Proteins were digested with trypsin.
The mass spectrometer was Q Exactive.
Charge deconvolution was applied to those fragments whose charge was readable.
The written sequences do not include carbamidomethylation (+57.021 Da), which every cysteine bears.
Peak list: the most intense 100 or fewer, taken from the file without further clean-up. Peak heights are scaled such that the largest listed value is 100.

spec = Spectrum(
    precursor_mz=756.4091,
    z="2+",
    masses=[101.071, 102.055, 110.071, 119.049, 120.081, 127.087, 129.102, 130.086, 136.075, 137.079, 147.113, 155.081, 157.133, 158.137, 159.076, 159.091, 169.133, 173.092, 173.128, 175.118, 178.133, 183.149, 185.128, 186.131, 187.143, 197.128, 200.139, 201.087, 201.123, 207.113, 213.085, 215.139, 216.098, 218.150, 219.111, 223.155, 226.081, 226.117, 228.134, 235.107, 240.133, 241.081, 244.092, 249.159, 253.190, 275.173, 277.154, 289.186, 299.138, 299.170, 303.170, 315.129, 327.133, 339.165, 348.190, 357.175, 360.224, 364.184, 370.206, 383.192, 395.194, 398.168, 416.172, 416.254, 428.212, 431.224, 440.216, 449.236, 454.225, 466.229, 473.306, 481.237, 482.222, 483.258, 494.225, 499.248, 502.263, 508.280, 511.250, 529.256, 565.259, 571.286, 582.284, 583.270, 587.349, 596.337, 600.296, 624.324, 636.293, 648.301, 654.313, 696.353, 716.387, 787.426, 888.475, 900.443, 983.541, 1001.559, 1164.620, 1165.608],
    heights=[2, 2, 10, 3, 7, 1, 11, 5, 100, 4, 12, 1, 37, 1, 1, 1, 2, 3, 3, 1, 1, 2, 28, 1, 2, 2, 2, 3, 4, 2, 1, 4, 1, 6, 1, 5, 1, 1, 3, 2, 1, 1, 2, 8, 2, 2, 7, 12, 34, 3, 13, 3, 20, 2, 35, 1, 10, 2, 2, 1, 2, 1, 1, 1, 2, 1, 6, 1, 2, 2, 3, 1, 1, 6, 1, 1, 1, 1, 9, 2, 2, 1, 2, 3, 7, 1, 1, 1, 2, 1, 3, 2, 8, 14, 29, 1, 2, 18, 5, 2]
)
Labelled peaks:
| m/z | ion |
|---|---|
| 147.113 | y1 |
| 218.150 | y2 |
| 289.186 | y3 |
| 360.224 | y4 |
| 473.306 | y5 |
| 587.349 | y6 |
| 716.387 | y7 |
| 787.426 | y8 |
| 888.475 | y9 |
| 1001.559 | y10 |
| 1164.620 | y11 |
| 185.128 | b2 |
| 348.190 | b3 |
| 511.250 | b4 |
| 129.102 | y1-H2O |
| 130.086 | y1-NH3 |
| 200.139 | y2-H2O |
| 201.123 | y2-NH3 |
| 983.541 | y10-H2O |
| 157.133 | a2 |
| 483.258 | a4 |
| 155.081 | TA-H2O internal |
| 173.092 | TA internal |
| 187.143 | LT-CO internal |
| 197.128 | LT-H2O internal |
| 201.087 | AE internal |
| 215.139 | LT internal |
| 216.098 | EN-CO internal |
| 226.081 | EN-H2O internal |
| 228.134 | NL internal |
| 244.092 | EN internal |
| 249.159 | IY-CO internal |
| 277.154 | IY internal |
| 299.138 | YY-CO internal |
| 299.170 | NLA internal |
| 315.129 | AEN internal |
| 327.133 | YY internal |
| 339.165 | ENL-H2O internal |
| 357.175 | ENL internal |
| 370.206 | NLAA internal |
| 428.212 | AENL internal |
| 440.216 | IYY internal |
| 449.236 | YLTA internal |
| 102.055 | imm(E) |
| 136.075 | imm(Y) |
| 137.079 | imm(Y) 13C |
| 158.137 | a2 13C |
| 186.131 | b2 13C |
Match: AIYYLTAENLAAAK
P(correct): 0.99
PTMs: none | Chemical formula: C70H110N16O21 | Precursor error: +0.3 ppm | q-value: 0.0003 | Precursor neutral mass: 1510.804 Da | Order taken from the database: A1-I2